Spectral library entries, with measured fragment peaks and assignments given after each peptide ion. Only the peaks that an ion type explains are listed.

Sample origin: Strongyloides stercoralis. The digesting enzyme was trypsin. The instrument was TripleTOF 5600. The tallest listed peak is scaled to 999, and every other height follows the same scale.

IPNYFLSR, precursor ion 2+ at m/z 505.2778
120.079 67 <imm(F)>,
136.074 121 <imm(Y)>,
175.118 56 <y1>,
183.152 49 <a2>,
375.167 108 <int. PNY>,
375.235 135 <y3>,
470.241 74 <b4-18>,
488.254 75 <b4>,
496.761 60 <precursor-17^2>,
522.305 391 <y4>,
685.359 432 <y5>,
782.381 140 <y6-17>,
799.408 999 <y6>,
878.445 50 <y7-18>,
879.429 88 <y7-17>,
896.456 630 <y7>,
1009.548 939 <precursor>
Match probability: 0.99

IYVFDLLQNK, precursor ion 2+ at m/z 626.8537
120.081 31 <imm(F)>,
129.104 22 <y1-18>,
136.076 200 <imm(Y)>,
235.145 51 <int. YV-28>,
242.153 24 <int. LQ>,
244.129 22 <y2-17>,
249.161 572 <a2>,
261.157 94 <y2>,
263.140 28 <int. YV>,
277.155 519 <b2>,
342.202 33 <int. DLL>,
362.176 96 <int. VFD>,
371.209 67 <y3-18>,
372.193 111 <y3-17>,
376.190 79 <int. FDL>,
376.227 122 <b3>,
389.219 100 <y3>,
475.260 27 <int. VFDL>,
485.276 13 <y4-17>,
488.780 18 <y8^2>,
489.274 40 <int. FDLL>,
502.303 104 <y4>,
525.234 21 <int. YVFD>,
615.390 163 <y5>,
638.326 38 <b5>,
730.412 250 <y6>,
751.406 34 <b6>,
860.458 19 <y7-17>,
877.484 735 <y7>,
959.539 34 <y8-17>,
976.555 999 <y8>,
1139.610 181 <y9>
Match probability: 0.99

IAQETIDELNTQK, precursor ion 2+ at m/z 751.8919
185.129 120 <b2>,
313.188 282 <b3>,
358.163 100 <int. IDE>,
376.221 226 <y3>,
442.232 225 <b4>,
490.264 402 <y4>,
543.281 180 <b5>,
603.347 329 <y5>,
656.368 160 <b6>,
659.833 222 <y11^2>,
732.393 446 <y6>,
830.384 122 <y7-17>,
847.412 264 <y7>,
848.419 286 <y7+i>,
900.431 140 <b8>,
960.507 405 <y8>,
1043.534 125 <y9-18>,
1061.550 811 <y9>,
1172.601 200 <y10-18>,
1173.564 106 <y10-17>,
1190.595 727 <y10>,
1300.654 462 <y11-18>,
1301.620 231 <y11-17>,
1318.651 293 <y11>,
1371.665 140 <y12-18>,
1389.682 165 <y12>,
1502.768 999 <precursor>
Match probability: 0.99

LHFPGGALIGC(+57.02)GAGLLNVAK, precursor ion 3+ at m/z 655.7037
120.081 84 <imm(F)>,
129.102 61 <y1-18>,
147.113 67 <y1>,
218.152 125 <y2>,
251.152 171 <b2>,
398.216 324 <b3>,
431.262 239 <y4>,
544.347 191 <y5>,
657.423 104 <y6>,
680.344 242 <b7>,
714.450 288 <y7>,
785.491 196 <y8>,
793.433 999 <b8>,
842.518 559 <y9>,
878.526 61 <a9>,
906.525 90 <b9>,
963.540 98 <b10>,
1002.526 115 <y10>,
1059.566 72 <y11>,
1172.644 67 <y12>,
1251.653 82 <b13>,
1308.643 71 <b14>
Match probability: 0.99